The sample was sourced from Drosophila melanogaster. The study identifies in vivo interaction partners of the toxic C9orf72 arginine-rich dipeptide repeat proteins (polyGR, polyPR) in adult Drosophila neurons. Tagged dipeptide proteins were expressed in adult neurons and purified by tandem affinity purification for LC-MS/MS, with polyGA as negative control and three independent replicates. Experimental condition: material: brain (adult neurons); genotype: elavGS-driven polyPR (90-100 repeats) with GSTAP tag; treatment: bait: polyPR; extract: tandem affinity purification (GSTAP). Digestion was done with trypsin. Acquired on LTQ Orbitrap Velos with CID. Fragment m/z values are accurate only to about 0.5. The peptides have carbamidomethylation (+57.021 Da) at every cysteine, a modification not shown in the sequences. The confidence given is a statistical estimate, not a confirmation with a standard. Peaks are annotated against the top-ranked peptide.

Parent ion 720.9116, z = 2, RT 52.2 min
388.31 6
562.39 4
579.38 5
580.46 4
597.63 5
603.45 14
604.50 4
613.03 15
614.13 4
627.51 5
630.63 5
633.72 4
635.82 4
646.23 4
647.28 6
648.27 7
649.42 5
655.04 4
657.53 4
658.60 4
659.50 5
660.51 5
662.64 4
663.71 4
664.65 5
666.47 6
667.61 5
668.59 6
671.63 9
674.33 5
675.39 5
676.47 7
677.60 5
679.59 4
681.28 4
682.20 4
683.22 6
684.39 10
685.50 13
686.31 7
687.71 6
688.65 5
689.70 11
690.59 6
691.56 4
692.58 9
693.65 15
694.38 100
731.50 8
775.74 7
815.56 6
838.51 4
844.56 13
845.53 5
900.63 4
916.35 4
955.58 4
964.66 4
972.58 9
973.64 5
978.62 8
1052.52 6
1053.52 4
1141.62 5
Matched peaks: 388.31: y3, 603.45: y5, 604.50: y5 isotope, 692.58: b7-18, 731.50: y6, 838.51: b8, 844.56: y7, 845.53: y7 isotope, 955.58: y8-17, 972.58: y8, 973.64: y8 isotope
Best candidate: LGLGQQIQSQLQK
P(correct): 0.99
Modified residues: none | Monoisotopic mass: 1439.8096 Da | Precursor mass error: -0.7 ppm | Intensity explained: 17% | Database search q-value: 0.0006 | Organism: Drosophila melanogaster | Order not shown by the fragments: L1-Q5, S9-Q10, L11-K13